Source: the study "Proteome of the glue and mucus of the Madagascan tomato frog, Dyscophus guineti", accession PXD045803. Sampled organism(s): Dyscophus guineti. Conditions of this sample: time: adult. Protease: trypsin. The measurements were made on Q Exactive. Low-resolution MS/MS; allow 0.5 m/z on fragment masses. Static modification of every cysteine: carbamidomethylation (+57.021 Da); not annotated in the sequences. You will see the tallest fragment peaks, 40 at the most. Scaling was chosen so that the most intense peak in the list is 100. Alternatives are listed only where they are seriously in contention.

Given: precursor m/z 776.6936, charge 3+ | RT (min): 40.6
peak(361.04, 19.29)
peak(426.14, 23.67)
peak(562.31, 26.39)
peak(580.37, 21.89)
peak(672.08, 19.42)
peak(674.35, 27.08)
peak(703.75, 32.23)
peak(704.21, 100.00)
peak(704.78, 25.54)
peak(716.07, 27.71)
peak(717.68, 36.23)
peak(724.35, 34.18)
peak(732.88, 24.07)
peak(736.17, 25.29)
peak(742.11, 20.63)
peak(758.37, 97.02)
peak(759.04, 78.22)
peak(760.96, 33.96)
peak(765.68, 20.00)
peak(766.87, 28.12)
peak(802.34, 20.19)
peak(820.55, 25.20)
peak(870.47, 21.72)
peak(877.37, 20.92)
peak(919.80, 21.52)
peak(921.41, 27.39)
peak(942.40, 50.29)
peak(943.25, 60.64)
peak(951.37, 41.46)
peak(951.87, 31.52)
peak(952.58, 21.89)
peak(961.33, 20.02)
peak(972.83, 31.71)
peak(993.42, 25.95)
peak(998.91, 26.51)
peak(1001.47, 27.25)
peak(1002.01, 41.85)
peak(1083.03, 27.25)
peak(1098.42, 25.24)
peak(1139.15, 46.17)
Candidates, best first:
  YYVPSHSSPPNSDTAYVM[Oxidation]APK selected as M+1: 75%
  YYVPSHSSPPNSDTAYVMAP[Oxidation]K selected as M+1: 15%
Source protein: PRIT domain-containing protein (A0AAU7BBB6)
Observed mass: 2327.059 Da (M+1 peak)
Identified fragments for the leading candidate:
* 704.21 = y13²⁺
* 951.37 = y18²⁺
* 724.35 = y6
* 766.87 = b14²⁺
* 921.41 = b8
* 1001.47 = y19²⁺ or b9-NH3
* 993.42 = y9-H2O
* 1098.42 = y10
* 426.14 = b3
* 802.34 = b15²⁺